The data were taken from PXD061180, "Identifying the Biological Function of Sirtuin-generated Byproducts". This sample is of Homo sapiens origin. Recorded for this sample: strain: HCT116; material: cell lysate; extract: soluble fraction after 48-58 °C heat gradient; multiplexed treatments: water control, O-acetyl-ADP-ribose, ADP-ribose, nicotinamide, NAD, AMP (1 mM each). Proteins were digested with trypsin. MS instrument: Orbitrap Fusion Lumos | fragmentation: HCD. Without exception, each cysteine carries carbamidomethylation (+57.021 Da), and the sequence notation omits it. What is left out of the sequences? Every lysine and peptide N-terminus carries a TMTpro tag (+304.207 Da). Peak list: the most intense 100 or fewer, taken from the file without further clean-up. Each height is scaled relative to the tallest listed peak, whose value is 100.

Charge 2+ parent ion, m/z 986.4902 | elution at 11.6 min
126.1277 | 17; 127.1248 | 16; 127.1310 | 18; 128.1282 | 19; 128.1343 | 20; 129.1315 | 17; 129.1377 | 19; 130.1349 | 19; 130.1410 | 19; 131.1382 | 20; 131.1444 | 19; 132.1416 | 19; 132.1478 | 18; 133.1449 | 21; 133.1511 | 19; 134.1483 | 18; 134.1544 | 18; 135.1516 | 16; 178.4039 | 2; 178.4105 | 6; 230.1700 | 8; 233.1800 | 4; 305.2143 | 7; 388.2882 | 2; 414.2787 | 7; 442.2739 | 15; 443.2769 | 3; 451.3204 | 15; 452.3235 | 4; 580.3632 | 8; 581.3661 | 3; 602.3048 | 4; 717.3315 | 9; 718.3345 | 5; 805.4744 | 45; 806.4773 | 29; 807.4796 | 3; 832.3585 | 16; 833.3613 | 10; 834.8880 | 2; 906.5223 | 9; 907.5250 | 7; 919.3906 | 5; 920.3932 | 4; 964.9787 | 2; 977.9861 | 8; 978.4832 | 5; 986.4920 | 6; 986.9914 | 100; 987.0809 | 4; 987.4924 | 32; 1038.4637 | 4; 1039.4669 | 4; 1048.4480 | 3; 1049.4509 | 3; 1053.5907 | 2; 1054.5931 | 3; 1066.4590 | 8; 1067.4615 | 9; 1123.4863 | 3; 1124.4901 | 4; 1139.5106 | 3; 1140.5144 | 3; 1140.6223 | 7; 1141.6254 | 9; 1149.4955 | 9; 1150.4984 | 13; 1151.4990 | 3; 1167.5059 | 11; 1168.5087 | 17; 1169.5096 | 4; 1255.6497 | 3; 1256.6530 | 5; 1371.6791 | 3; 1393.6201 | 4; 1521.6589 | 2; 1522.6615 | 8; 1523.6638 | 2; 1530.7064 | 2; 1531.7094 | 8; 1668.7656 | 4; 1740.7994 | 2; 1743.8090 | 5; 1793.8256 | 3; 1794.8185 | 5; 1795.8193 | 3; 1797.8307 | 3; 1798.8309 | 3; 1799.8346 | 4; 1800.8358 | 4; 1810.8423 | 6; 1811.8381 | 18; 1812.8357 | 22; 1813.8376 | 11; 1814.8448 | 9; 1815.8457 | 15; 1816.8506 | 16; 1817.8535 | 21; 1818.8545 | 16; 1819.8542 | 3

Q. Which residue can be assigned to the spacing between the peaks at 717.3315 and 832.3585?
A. The two peaks differ by 115.0270; this matches aspartate (D), residue mass 115.0269.

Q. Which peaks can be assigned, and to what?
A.
mz,ion
451.3204,y1
580.3632,y2
805.4744,y4
906.5223,y5
1053.5907,y6
1140.6223,y7
1255.6497,y8
1530.7064,y10
442.2739,b1
602.3048,b2
717.3315,b3
832.3585,b4
919.3906,b5
1066.4590,b6
1167.5059,b7
1521.6589,b10
1048.4480,b6-H2O
1149.4955,b7-H2O
414.2787,a1
1038.4637,a6
1139.5106,a7
977.9861,precursor-NH3++
986.4920,precursor++
305.2143,cleaved tag
126.1277,reporter
127.1248,reporter
127.1310,reporter
128.1282,reporter
128.1343,reporter
129.1315,reporter
129.1377,reporter
130.1349,reporter
130.1410,reporter
131.1382,reporter
131.1444,reporter
132.1416,reporter
132.1478,reporter
133.1449,reporter
133.1511,reporter
134.1483,reporter
134.1544,reporter
135.1516,reporter
443.2769,b1 isotope
452.3235,y1 isotope
581.3661,y2 isotope
718.3345,b3 isotope
806.4773,y4 isotope
807.4796,y4 2nd isotope
833.3613,b4 isotope
907.5250,y5 isotope
920.3932,b5 isotope
978.4832,precursor-NH3++ isotope
1039.4669,a6 isotope
1049.4509,b6-H2O isotope
1054.5931,y6 isotope
1067.4615,b6 isotope
1140.5144,a7 isotope
1141.6254,y7 isotope

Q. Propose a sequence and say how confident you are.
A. HCDDSFTPQEK 99%

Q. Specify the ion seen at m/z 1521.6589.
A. The peak at m/z 1521.6589 is the ion b10, which here means the first 10 residues (HCDDSFTPQE), charge 1+.